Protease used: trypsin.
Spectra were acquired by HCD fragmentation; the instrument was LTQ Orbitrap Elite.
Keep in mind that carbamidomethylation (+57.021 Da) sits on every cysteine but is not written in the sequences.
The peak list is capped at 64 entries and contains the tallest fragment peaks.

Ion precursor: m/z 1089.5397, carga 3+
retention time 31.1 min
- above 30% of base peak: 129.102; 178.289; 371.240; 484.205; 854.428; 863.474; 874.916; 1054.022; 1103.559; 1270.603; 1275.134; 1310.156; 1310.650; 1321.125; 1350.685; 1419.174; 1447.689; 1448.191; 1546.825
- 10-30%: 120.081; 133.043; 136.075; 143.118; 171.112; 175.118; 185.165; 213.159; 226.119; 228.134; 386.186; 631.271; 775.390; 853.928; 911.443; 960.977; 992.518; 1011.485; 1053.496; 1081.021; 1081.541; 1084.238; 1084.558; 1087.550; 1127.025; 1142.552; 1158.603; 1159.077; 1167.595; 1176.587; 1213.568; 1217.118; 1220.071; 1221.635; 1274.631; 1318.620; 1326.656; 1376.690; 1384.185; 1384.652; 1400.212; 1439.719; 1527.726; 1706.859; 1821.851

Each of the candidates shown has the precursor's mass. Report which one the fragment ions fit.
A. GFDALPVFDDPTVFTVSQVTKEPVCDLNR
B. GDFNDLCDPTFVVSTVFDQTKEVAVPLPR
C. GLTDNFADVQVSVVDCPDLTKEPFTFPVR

Best fit: C
Compare the matched b and y ions: 1 for A, 1 for B and 16 for C.

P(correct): 0.99
Fragment assignments: 120.081 -> immonium F | 133.043 -> immonium C(cam) | 143.118 -> a2+ | 171.112 -> b2+ | 175.118 -> y1+ | 371.240 -> y3+ | 484.205 -> b5-NH3+ | 631.271 -> b6-NH3+ | 853.928 -> y14++ | 854.428 -> y14++ isotope | 863.474 -> y7+ | 911.443 -> y15++ | 960.977 -> y16++ | 992.518 -> y8+ | 1054.022 -> y18++ | 1103.559 -> y19++ | 1142.552 -> b11-H2O+ | 1159.077 -> y20-NH3++ | 1167.595 -> y20++ | 1217.118 -> y21++ | 1274.631 -> y22++ | 1275.134 -> y22++ isotope | 1310.156 -> y23++ | 1310.650 -> y23++ isotope | 1546.825 -> y13+ | 1706.859 -> y14+